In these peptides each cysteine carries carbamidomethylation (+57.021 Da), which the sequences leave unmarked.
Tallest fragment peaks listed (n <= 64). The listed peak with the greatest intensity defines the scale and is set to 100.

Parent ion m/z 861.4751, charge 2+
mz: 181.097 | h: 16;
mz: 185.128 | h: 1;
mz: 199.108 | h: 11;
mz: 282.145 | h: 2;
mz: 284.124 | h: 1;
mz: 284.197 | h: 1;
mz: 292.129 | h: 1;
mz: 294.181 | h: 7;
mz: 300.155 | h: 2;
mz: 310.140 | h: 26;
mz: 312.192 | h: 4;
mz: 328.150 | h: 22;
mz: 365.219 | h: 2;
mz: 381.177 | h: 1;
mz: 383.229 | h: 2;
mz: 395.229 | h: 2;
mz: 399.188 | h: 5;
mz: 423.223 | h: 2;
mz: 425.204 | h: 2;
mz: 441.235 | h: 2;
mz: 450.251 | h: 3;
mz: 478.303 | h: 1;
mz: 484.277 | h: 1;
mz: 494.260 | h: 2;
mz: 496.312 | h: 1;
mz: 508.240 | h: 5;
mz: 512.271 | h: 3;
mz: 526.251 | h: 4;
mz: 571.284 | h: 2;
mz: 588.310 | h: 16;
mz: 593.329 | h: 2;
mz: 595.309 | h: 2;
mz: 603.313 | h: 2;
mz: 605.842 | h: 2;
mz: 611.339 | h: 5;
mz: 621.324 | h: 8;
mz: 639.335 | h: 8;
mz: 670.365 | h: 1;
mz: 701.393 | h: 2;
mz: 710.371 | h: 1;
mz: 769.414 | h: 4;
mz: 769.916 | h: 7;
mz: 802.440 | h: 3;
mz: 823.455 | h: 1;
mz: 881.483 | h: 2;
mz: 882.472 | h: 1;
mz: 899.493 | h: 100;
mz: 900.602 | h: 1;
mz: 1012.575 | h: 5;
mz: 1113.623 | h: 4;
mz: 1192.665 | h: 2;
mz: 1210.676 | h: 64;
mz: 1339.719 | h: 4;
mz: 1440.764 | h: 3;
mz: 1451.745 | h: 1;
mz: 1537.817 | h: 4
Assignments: 588.31 = y6; 701.39 = y7 +I; 802.44 = y8 +T; 899.49 = y9 +P; 450.25 = y9++; 1012.58 = y10 +I; 1113.62 = y11 +T; 1210.68 = y12 +P; 605.84 = y12++; 1339.72 = y13 +E; 670.37 = y13++; 1440.76 = y14 +T; 1537.82 = y15 +P; 769.41 = y15++; 185.13 = b2 +AI; 383.23 = b4 +PT; 512.27 = b5 +E; 710.37 = b7 +PT; 823.46 = b8 +I; 571.28 = y6-NH3; 881.48 = y9-H2O; 882.47 = y9-NH3; 1192.67 = y12-H2O; 365.22 = b4-H2O; 494.26 = b5-H2O; 484.28 = a5; 181.10 = int(PT-H2O); 199.11 = int(PT); 294.18 = int(IPT-H2O); 310.14 = int(PTE-H2O); 312.19 = int(IPT); 328.15 = int(PTE); 425.20 = int(PTEP); 441.24 = int(IPTE); 526.25 = int(PTEPT); 639.34 = int(PTEPTI); 769.92 = y15++ isotope
Likeliest peptide: AIPTEPTIPTIPSAASR, probability 0.99
Calculated mass: 1720.9359 Da
Mass error: -0.2 ppm
Share of listed intensity explained: 88%
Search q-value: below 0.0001
From protein: Acetolactate synthase (CTHT_0031330, G0S4K5)
Protein positions: 264-280
Organism: Chaetomium thermophilum
Precursor neutral mass: 1720.936 Da
Stretches of unproven order: A1-I2, P12-R17

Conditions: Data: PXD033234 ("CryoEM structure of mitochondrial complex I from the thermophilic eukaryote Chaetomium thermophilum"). In terms of species, the sample is from Thermochaetoides thermophila. Experimental condition: material: purified mitochondrial complex I. Peptides were produced with trypsin as the protease. Note that the data were acquired on Orbitrap Fusion Lumos with HCD fragmentation.